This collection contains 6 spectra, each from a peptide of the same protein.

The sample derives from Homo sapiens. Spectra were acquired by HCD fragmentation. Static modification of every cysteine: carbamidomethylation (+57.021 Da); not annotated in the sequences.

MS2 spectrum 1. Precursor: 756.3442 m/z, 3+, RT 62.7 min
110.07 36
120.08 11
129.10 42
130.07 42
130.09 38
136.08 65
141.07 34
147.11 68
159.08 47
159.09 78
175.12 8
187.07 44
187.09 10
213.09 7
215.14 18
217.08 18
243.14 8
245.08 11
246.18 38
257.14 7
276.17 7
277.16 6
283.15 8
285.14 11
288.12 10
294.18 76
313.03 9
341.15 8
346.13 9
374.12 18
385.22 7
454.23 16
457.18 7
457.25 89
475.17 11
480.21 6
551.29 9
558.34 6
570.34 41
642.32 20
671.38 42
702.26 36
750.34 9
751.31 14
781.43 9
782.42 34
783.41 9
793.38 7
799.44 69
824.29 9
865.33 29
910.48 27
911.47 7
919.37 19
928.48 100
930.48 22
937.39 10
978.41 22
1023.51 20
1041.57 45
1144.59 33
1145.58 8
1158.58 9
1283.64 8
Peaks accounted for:
  147.11 y1
  294.18 y2
  457.25 y3
  570.34 y4
  671.38 y5
  799.44 y6
  928.48 y7
  1041.57 y8
  346.13 b3
  475.17 b4
  129.10 y1-H2O
  130.09 y1-NH3
  276.17 y2-H2O
  277.16 y2-NH3
  781.43 y6-H2O
  782.42 y6-NH3
  910.48 y7-H2O
  911.47 y7-NH3
  213.09 b2-H2O
  750.34 precursor-H2O^3
  215.14 internal TL
  217.08 internal TD
  243.14 internal IE
  245.08 internal DE
  374.12 internal DEE
  120.08 imm. F
  136.08 imm. Y
  159.09 imm. W
Potential peptides:
* ETDEEYLWCIEQTLYFK (prob. 99%)

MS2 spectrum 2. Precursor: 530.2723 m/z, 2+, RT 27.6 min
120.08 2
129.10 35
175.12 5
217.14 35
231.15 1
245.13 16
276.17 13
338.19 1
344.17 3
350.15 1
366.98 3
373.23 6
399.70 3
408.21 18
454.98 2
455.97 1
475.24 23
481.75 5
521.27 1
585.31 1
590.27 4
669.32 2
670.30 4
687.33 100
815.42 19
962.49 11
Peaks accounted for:
  175.12 y1
  338.19 y2
  475.24 y3
  590.27 y4
  687.33 y5
  344.17 y5^2
  815.42 y6
  408.21 y6^2
  962.49 y7
  481.75 y7^2
  245.13 b2
  373.23 b3
  585.31 b5
  669.32 y5-H2O
  670.30 y5-NH3
  399.70 y6-NH3^2
  217.14 a2
  521.27 precursor-H2O^2
  276.17 internal FK
  350.15 internal PDH
  120.08 imm. F
Potential peptides:
* PFKPDHYR (prob. 99%)

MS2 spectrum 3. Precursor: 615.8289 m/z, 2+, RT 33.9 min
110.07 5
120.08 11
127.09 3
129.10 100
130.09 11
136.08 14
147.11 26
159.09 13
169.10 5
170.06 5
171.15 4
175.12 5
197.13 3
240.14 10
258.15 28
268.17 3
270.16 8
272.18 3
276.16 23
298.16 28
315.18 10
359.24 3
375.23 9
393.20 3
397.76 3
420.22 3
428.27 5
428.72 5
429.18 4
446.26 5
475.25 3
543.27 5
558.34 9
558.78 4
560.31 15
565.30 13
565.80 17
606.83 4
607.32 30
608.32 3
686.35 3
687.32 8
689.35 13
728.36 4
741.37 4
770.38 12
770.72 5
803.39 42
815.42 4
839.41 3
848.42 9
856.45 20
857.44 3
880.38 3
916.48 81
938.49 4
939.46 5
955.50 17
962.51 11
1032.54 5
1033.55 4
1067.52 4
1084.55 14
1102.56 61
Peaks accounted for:
  147.11 y1
  276.16 y2
  375.23 y3
  446.26 y4
  560.31 y5
  689.35 y6
  803.39 y7
  916.48 y8
  1102.56 y9
  315.18 b2
  428.27 b3
  393.20 b6^2
  428.72 b7^2
  955.50 b8
  1084.55 b9
  129.10 y1-H2O
  130.09 y1-NH3
  258.15 y2-H2O
  543.27 y9-NH3^2
  298.16 b2-NH3
  839.41 b7-NH3
  938.49 b8-NH3
  1067.52 b9-NH3
  606.83 precursor-H2O^2
  607.32 precursor-NH3^2
  429.18 internal NENA
  159.09 imm. W
Potential peptides:
* KWLNENAVEK (prob. 99%)

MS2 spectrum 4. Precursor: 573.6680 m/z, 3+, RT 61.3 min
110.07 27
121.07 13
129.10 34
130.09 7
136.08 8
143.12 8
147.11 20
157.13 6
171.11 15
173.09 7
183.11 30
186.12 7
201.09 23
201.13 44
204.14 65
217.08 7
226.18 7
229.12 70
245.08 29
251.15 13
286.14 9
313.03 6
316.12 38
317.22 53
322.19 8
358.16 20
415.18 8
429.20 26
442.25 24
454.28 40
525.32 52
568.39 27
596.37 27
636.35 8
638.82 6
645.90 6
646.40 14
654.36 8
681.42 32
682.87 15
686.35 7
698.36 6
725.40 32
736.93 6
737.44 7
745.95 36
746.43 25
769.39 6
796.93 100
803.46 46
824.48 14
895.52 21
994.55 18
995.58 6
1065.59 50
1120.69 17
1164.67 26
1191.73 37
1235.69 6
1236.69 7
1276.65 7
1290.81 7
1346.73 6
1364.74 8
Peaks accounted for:
  147.11 y1
  204.14 y2
  317.22 y3
  454.28 y4
  525.32 y5
  654.36 y6
  725.40 y7
  824.48 y8
  803.46 y15^2
  129.10 y1-H2O
  130.09 y1-NH3
  186.12 y2-H2O
  636.35 y6-H2O
  316.12 internal DEA
  322.19 internal AHL
  358.16 internal LDE
  415.18 internal DEAV
  429.20 internal LDEA
  110.07 imm. H
Potential peptides:
* LPKKLDEAVAEAHLGK (prob. 99%)

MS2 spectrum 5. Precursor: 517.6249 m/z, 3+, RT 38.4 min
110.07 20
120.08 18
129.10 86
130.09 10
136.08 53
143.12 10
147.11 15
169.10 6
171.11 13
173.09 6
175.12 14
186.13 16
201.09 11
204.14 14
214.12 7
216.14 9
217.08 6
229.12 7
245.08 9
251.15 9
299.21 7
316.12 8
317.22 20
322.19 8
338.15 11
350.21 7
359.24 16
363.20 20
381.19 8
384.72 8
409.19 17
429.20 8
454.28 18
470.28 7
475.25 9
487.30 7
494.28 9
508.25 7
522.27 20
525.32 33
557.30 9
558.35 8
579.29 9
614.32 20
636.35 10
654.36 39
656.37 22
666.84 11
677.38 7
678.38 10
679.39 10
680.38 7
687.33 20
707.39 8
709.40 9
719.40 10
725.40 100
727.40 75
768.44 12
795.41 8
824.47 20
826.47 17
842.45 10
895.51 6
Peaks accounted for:
  147.11 y1
  204.14 y2
  317.22 y3
  454.28 y4
  525.32 y5
  654.36 y6
  725.40 y7
  363.20 y7^2
  824.47 y8
  895.51 y9
  171.11 b1
  299.21 b2
  656.37 b5
  727.40 b6
  826.47 b7
  129.10 y1-H2O
  130.09 y1-NH3
  186.13 y2-H2O
  636.35 y6-H2O
  707.39 y7-H2O
  709.40 b6-H2O
  143.12 a1
  173.09 internal EA-CO
  201.09 internal EA
  217.08 internal DE-CO
  229.12 internal LD
  245.08 internal DE
  251.15 internal HL
  316.12 internal DEA
  322.19 internal AHL
  338.15 internal EAH
  409.19 internal AEAH
  429.20 internal LDEA
  110.07 imm. H
Potential peptides:
* (ac)-KKLDEAVAEAHLGK (prob. 99%)

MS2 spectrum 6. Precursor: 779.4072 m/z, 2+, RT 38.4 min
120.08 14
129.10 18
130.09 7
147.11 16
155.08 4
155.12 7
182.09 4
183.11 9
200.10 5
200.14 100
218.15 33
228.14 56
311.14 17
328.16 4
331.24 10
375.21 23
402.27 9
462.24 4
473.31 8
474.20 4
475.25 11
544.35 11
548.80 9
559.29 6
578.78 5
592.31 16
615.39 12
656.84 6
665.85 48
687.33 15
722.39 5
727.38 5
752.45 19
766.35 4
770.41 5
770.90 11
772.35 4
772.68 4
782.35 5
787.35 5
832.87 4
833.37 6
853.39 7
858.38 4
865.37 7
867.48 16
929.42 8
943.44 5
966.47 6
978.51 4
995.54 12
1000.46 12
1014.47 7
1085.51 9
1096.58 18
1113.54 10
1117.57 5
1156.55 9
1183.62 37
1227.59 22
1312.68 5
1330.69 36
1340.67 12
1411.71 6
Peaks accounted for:
  147.11 y1
  218.15 y2
  331.24 y3
  402.27 y4
  473.31 y5
  544.35 y6
  615.39 y7
  752.45 y8
  867.48 y9
  995.54 y10
  1096.58 y11
  548.80 y11^2
  1183.62 y12
  592.31 y12^2
  1330.69 y13
  665.85 y13^2
  722.39 y14^2
  228.14 b2
  375.21 b3
  462.24 b4
  943.44 b8
  1014.47 b9
  1085.51 b10
  1156.55 b11
  578.78 b11^2
  1227.59 b12
  1340.67 b13
  1411.71 b14
  129.10 y1-H2O
  130.09 y1-NH3
  978.51 y10-NH3
  1312.68 y13-H2O
  656.84 y13-H2O^2
  200.14 a2
  770.41 precursor-H2O^2
  770.90 precursor-NH3^2
  120.08 imm. F
Potential peptides:
* NIFSTQDHAAAAIAK (prob. 99%)

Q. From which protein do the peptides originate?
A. Adenosylhomocysteinase (AHCY, P23526).

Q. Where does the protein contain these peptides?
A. NIFSTQDHAAAAIAK (80-94), ETDEEYLWCIEQTLYFK (105-121), KWLNENAVEK (309-318), LPKKLDEAVAEAHLGK (386-401), KKLDEAVAEAHLGK (388-401), PFKPDHYR (424-431).

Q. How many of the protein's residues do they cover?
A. A total of 66 of 432 residues (15%).